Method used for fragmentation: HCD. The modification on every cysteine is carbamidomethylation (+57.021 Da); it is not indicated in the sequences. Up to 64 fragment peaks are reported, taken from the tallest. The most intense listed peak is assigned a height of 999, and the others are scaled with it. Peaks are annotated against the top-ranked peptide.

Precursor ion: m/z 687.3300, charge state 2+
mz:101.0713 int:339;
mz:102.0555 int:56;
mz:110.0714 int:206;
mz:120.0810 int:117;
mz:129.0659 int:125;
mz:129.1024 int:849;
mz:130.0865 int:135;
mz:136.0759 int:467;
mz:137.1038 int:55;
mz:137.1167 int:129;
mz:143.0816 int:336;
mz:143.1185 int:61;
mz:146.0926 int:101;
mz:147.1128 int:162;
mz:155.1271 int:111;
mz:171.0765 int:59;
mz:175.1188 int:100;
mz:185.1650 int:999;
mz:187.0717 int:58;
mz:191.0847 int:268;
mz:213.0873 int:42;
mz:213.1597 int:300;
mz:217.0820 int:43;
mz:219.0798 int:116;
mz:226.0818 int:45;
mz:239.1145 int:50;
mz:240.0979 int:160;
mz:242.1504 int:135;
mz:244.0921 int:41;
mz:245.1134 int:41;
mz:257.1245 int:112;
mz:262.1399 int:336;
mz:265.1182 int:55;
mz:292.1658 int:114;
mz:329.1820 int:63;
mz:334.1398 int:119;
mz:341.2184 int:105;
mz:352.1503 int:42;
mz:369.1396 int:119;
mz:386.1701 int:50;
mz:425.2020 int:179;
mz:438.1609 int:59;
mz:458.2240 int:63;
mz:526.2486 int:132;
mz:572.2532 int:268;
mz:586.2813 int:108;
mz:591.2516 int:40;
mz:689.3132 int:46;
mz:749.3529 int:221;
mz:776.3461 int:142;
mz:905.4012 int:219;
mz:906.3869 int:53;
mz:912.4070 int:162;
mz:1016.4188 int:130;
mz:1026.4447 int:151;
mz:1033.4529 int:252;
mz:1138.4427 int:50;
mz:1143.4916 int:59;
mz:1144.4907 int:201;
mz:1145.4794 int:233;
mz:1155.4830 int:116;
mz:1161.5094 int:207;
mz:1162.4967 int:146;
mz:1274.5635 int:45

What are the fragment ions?
262.14 → y2 +KD
425.20 → y3 +Y
526.25 → y4 +T
689.31 → y5 +Y
776.35 → y6 +S
905.40 → y7 +E
1033.45 → y8 +Q
1161.51 → y9 +Q
213.16 → b2 +VI
341.22 → b3 +Q
245.11 → y2-17
1016.42 → y8-17
1143.49 → y9-18
1144.49 → y9-17
572.25 → y9-18^2
185.17 → a2
217.08 → int ES
242.15 → int IQ
257.12 → int QQ
265.12 → int YT
292.17 → int YK
334.14 → int SYT-18
352.15 → int SYT
386.17 → int QQE
101.07 → imm(Q)
102.06 → imm(E)
136.08 → imm(Y)

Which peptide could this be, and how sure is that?
VIQQESYTYKD (very high)